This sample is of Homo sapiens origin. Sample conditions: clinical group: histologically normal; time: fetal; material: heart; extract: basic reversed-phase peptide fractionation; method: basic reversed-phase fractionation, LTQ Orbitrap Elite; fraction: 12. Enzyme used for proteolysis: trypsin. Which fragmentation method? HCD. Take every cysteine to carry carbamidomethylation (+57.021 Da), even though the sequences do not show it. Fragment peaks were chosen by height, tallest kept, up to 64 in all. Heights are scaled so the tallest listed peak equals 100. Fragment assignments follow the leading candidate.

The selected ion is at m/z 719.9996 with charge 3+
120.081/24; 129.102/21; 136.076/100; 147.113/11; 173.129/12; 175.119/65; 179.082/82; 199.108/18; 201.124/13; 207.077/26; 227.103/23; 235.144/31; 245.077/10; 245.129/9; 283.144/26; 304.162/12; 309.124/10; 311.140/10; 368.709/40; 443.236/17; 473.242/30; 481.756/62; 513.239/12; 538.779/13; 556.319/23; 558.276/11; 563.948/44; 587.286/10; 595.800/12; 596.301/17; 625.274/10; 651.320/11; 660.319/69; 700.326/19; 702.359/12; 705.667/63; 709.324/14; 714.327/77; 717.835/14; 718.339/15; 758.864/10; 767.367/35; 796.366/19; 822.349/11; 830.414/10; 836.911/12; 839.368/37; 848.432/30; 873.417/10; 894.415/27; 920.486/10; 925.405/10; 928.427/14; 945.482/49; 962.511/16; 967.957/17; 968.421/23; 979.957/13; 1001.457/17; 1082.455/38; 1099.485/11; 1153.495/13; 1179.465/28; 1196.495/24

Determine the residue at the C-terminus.
The residue is arginine (R).

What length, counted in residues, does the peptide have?
16 amino acid residues.

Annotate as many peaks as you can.
y(1)	175.12
y(2)	304.16
y(5)(2+)	368.71
y(7)	962.51
y(7)(2+)	481.76
y(8)(2+)	538.78
y(9)(2+)	595.80
y(10)(2+)	660.32
y(11)(2+)	717.84
y(12)(2+)	767.37
y(13)(3+)	563.95
b(1)	207.08
b(4)	625.27
b(6)	839.37
b(7)	968.42
b(8)	1082.46
b(9)	1196.50
y(3)-NH3	443.24
y(4)-NH3	556.32
y(6)-NH3	848.43
y(7)-NH3	945.48
y(7)-NH3(2+)	473.24
y(9)-NH3(2+)	587.29
y(10)-H2O(2+)	651.32
y(11)-NH3(2+)	709.32
y(13)-NH3(2+)	836.91
y(14)-NH3(2+)	894.42
y(15)-NH3(2+)	967.96
b(6)-NH3	822.35
b(9)-NH3	1179.47
a(1)	179.08
prec-NH3(3+)	714.33
int(PE-CO)	199.11
int(PE)	227.10
int(DE)	245.08
Imm-F	120.08
Imm-Y	136.08
y(9)(2+) 13C	596.30
y(11)(2+) 13C	718.34

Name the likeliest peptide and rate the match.
(+43.01)-YFDRVDENNPEYLRER
P(correct): 90%
Other contenders: n/a